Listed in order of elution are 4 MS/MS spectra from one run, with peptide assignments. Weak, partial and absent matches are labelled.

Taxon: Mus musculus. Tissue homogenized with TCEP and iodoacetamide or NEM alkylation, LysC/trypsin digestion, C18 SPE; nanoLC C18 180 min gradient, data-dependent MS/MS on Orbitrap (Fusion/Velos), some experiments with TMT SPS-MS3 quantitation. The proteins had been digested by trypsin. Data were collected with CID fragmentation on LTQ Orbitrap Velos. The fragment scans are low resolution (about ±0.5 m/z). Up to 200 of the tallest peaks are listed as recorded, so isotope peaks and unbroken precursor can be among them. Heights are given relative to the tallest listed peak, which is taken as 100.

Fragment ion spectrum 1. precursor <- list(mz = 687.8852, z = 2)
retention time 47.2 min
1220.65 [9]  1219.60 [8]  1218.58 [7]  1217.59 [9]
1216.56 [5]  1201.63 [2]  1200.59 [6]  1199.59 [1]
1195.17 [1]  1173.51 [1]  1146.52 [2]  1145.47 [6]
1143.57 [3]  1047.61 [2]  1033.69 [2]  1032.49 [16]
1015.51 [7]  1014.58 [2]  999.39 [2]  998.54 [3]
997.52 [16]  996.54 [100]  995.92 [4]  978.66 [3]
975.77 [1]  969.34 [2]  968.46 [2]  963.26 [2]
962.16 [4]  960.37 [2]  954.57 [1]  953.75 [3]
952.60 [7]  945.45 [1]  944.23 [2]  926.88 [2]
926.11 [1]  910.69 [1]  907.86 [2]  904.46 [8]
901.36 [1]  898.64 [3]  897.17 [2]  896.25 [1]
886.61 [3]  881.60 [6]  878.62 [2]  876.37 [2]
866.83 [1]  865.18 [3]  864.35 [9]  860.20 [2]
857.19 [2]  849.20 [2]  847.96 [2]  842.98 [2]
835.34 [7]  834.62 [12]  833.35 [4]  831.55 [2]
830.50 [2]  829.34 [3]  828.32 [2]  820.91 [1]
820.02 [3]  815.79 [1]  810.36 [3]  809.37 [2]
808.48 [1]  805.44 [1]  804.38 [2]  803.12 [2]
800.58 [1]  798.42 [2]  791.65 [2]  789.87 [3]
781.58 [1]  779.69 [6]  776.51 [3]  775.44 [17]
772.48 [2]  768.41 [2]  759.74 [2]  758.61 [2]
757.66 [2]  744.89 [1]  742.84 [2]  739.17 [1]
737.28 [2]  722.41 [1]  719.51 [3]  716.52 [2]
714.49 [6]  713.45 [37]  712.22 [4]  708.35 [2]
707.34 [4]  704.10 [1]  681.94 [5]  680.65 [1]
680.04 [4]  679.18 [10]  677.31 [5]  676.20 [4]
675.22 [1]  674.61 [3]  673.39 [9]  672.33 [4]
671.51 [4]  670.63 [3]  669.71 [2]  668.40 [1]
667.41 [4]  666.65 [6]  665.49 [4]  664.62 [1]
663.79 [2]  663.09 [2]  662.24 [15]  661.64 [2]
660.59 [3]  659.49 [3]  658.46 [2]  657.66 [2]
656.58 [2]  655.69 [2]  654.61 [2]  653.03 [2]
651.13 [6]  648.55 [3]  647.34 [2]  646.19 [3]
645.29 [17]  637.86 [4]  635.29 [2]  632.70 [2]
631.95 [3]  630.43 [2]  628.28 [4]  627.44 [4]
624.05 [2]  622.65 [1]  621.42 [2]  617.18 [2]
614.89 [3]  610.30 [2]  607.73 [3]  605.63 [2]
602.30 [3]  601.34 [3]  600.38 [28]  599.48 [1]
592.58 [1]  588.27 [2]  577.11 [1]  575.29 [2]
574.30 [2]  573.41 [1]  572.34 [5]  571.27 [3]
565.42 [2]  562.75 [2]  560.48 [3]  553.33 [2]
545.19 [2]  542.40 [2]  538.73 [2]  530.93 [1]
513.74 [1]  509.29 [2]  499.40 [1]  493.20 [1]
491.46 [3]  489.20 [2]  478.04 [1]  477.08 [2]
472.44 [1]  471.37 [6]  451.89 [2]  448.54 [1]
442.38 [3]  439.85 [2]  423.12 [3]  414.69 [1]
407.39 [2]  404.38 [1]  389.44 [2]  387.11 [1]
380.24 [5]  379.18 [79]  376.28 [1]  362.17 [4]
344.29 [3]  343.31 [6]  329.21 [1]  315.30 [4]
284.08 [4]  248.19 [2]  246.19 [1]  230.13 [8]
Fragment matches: y3 +FGR (379.18), y6 +PAD (662.24), y7 +L (775.44), y8 +Q[Deamidated] (904.46), y9 +Q (1032.49), b1 +[TMT6plex]-L (343.31), b2 +Q (471.37), b3 +Q[Deamidated] (600.38), b4 +L (713.45), b6 +PA (881.60), b7 +D (996.54), b8 +F (1143.57), b9 +G (1200.59), y3-NH3 (362.17), y6-NH3 (645.29), y9-NH3 (1015.51), a1 (315.30), a3 (572.34), precursor-H2O 2+ (679.18), y3 iso1 (380.24), b2 iso1 (472.44), b3 iso1 (601.34), y6-NH3 iso1 (646.19), y6 iso1 (663.09), b4 iso1 (714.49), y7 iso1 (776.51), b7 iso1 (997.52), y9 iso1 (1033.69), b9 iso1 (1201.63)
Best match: [TMT6plex]-LQQ[Deamidated]LPADFGR (0.99)
Calculated mass: 1373.7506 Da
Residues the ladder does not order: P5-A6

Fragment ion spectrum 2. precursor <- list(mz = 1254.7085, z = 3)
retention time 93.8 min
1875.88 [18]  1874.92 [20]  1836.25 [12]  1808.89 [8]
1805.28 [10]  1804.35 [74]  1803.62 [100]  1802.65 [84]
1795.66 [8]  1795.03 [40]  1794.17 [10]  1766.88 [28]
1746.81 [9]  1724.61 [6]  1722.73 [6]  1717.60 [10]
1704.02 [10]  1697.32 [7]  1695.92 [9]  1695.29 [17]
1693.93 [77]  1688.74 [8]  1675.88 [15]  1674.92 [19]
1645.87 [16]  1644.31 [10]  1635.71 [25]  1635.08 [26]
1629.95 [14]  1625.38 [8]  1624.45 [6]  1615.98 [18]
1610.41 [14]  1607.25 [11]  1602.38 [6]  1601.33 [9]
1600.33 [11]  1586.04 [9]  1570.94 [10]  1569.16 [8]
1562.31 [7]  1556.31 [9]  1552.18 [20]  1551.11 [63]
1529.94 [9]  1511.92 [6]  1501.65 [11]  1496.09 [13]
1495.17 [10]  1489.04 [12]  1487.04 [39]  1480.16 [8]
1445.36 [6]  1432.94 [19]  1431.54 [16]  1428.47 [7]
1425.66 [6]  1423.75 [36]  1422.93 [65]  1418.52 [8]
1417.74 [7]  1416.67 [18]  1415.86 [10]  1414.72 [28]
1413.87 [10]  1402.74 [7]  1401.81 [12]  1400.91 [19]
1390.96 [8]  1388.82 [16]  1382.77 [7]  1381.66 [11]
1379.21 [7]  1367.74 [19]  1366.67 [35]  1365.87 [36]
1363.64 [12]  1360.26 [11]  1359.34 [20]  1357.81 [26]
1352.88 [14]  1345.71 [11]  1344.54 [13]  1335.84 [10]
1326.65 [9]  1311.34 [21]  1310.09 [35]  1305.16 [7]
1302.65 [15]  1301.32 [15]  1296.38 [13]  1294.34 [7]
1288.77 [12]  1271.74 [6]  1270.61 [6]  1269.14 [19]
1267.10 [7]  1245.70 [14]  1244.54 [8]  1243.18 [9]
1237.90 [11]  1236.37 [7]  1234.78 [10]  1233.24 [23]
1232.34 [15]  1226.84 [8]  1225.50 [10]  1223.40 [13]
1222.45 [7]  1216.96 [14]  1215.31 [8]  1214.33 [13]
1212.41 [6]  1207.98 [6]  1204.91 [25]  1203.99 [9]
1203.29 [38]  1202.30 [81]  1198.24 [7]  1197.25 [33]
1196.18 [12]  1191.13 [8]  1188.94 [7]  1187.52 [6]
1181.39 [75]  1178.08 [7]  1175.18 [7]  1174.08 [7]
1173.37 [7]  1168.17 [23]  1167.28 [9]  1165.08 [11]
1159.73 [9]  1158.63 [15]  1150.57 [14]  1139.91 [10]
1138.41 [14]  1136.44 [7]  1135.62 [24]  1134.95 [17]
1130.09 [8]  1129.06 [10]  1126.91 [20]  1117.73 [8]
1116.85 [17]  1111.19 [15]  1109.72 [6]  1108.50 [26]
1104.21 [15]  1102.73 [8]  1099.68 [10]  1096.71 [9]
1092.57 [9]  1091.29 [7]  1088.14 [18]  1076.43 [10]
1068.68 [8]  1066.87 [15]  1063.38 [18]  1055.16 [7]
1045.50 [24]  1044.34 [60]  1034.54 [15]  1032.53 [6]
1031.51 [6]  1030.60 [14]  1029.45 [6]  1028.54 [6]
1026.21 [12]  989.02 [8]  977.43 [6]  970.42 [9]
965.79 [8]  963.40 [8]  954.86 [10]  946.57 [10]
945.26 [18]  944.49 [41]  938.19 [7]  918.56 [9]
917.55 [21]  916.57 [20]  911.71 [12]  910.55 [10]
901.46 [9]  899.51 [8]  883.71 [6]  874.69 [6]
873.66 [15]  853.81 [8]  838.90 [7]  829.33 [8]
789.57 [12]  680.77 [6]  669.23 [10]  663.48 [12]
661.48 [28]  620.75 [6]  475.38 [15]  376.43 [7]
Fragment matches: y1 +K[TMT6plex] (376.43), y2 +V (475.38), y4 +SV (661.48), y5 +Q (789.57), y6 +Q (917.55), y7 +L (1030.60), y12 2+ (944.49), y14 2+ +AE (1044.34), y18 2+ (1302.65), y19 2+ +L (1359.34), b4 (916.57), b6 +EL (1158.63), b8 +EE (1416.67), b10 +EE (1674.92), b11 2+ +A (873.66), b12 +E (1874.92), b12 2+ (938.19), b13 2+ +K[TMT6plex] (1116.85), b14 2+ +E (1181.39), b15 2+ +E (1245.70), b16 2+ +Q[Deamidated] (1310.09), b19 2+ +LLQ (1487.04), b20 2+ +Q (1551.11), b22 2+ +SV (1644.31), b23 2+ +V (1693.93), y6 iso1 (918.56), y7 iso1 (1031.51), b6 iso1 (1159.73), b8 iso1 (1417.74), b10 iso1 (1675.88), b12 iso1 (1875.88)
Best match: [TMT6plex]-ESLK[TMT6plex]ELEEEEAEK[TMT6plex]EEQ[Deamidated]LLQQSVVK[TMT6plex] (0.80); or [TMT6plex]-ESLK[TMT6plex]ELEEEEAEK[TMT6plex]EEQLLQQSVVK[TMT6plex] as its M+1 isotope (0.10)
Either deamidation, or the instrument picked a heavier isotope.

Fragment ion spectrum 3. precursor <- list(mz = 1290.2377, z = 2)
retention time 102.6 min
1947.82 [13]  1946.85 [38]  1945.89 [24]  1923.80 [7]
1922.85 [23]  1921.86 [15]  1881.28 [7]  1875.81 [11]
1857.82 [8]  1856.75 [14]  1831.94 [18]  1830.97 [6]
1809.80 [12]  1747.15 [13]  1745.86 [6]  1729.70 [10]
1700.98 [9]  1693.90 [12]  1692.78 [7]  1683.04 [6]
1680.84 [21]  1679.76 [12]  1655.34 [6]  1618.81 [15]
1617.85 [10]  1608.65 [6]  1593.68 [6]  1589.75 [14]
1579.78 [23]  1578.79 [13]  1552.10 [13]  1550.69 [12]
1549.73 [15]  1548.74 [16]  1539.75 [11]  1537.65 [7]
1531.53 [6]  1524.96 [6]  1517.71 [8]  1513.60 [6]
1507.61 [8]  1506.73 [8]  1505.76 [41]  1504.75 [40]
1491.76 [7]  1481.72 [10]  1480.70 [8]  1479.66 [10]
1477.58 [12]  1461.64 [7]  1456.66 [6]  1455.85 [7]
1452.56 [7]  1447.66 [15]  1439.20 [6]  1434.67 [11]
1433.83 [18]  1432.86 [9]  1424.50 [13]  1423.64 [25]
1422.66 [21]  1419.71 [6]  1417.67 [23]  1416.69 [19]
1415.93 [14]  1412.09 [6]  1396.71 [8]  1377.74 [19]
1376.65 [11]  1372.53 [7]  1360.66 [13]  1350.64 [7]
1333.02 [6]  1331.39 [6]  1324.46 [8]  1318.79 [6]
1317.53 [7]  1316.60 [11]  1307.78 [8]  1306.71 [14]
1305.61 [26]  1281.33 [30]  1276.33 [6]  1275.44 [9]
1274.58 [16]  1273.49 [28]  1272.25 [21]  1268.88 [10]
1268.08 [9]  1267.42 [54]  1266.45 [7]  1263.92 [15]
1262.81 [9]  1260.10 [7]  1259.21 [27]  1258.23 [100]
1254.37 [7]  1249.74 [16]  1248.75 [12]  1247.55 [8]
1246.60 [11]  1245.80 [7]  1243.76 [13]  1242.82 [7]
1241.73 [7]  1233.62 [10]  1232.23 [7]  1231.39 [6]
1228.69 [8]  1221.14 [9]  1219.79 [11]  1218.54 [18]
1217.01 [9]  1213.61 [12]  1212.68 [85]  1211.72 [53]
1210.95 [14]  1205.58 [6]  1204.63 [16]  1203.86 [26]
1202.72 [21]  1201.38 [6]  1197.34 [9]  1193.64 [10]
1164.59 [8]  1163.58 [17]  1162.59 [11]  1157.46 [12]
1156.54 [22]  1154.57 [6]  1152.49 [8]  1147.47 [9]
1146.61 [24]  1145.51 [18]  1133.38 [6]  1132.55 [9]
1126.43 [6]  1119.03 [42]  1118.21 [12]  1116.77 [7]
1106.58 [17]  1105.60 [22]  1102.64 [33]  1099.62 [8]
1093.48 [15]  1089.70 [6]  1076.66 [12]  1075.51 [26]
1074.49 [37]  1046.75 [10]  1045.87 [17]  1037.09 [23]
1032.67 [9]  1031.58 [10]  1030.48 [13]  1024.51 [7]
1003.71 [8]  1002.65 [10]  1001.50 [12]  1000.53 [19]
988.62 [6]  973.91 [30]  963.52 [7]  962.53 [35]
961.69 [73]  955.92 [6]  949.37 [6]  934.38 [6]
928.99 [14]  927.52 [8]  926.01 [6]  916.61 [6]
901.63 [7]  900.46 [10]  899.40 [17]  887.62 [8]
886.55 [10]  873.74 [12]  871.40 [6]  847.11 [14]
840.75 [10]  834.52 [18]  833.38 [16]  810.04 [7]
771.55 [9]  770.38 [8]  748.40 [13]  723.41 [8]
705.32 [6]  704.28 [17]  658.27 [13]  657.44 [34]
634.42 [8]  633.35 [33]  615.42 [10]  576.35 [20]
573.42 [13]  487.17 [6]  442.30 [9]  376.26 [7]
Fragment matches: y1 +K[TMT6plex] (376.26), y3 +EQ (633.35), y4 +D (748.40), y5 +K[TMT6plex] (1105.60), y6 +L (1218.54), y7 +S (1305.61), y8 +Q (1433.83), y9 +A (1504.75), y10 +I (1617.85), y11 +Q (1745.86), y15 2+ (1119.03), b2 +[TMT6plex]-LV (442.30), b3 +M (573.42), b4 +M (704.28), b5 +E (833.38), b6 +Q (961.69), b7 +I (1074.49), b8 +A (1145.51), b9 +Q (1273.49), b10 +S (1360.66), b12 +LK[TMT6plex] (1830.97), b13 +D (1945.89), y2-NH3 (487.17), y3 iso1 (634.42), b4 iso1 (705.32), b6 iso1 (962.53), b7 iso1 (1075.51), y5 iso1 (1106.58), b9 iso1 (1274.58), y7 iso1 (1306.71), y8 iso1 (1434.67), y9 iso1 (1505.76)
Best match: [TMT6plex]-LVMMEQIAQSLK[TMT6plex]DEQK[TMT6plex] as its M+1 isotope (0.75); or [TMT6plex]-LVMMEQIAQ[Deamidated]SLK[TMT6plex]DEQK[TMT6plex] (0.15)
Either deamidation, or the instrument picked a heavier isotope.

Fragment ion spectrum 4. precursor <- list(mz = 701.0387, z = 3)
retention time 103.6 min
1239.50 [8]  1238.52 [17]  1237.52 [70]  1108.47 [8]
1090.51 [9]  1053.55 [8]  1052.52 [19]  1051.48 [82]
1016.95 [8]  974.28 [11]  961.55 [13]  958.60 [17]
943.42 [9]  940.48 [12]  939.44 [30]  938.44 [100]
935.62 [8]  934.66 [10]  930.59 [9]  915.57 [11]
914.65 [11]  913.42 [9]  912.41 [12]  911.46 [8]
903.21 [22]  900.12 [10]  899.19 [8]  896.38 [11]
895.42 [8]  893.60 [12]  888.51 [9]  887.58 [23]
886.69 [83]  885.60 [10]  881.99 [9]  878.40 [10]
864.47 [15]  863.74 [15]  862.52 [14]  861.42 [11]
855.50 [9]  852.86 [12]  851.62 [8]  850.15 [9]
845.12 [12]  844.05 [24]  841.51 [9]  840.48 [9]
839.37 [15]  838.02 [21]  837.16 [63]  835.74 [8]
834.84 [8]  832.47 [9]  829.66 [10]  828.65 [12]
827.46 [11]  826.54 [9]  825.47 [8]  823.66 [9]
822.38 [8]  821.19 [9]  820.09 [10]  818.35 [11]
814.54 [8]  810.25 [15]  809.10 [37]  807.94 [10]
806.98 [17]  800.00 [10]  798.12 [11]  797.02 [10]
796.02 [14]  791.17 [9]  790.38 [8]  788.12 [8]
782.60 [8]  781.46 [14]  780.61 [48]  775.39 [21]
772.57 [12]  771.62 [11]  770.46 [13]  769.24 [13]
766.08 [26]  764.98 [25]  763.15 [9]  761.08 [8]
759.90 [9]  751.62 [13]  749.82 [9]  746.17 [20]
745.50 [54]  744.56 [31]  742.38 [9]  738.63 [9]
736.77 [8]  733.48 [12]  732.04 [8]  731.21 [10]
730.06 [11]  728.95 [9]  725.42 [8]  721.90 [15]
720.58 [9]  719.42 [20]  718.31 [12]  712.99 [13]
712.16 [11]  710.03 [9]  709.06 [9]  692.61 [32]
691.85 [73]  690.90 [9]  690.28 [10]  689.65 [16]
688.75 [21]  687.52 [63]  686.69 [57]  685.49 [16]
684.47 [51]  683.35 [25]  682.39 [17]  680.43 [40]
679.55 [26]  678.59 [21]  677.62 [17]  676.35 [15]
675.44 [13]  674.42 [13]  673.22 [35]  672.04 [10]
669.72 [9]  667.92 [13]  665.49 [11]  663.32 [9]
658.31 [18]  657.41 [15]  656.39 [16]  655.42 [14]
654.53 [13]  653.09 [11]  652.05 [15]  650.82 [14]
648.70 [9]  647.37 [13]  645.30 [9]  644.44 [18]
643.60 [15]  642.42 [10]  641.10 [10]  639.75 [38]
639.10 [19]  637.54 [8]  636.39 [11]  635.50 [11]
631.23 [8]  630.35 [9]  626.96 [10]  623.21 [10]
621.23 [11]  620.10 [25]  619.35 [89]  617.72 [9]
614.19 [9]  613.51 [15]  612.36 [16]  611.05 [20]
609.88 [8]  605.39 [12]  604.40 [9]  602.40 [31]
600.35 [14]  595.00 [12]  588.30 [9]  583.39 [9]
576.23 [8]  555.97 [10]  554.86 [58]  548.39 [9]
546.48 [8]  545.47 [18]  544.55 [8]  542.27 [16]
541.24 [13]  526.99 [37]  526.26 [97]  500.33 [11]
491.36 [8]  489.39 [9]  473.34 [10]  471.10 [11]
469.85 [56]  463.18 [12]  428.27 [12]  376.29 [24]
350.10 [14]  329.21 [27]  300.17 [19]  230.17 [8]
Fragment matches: y3 +GPR (329.21), y5 +LV (541.24), y6 +A (612.36), y8 +NE (855.50), y9 +G (912.41), b4 (675.44), b5 +W (861.42), b9 2+ (680.43), b11 2+ +EA (780.61), b12 2+ +L (837.16), b13 2+ +V (886.69), y9-NH3 (895.42), y4 or y8 2+ (428.27)
Best match: [TMT6plex]-AFQVWC[Nethylmaleimide]VGNEALVGPR as its M+1 isotope (0.90)
Calculated mass: 2099.0825 Da
Residues the ladder does not order: A1-V4, C6-V7, G14-R16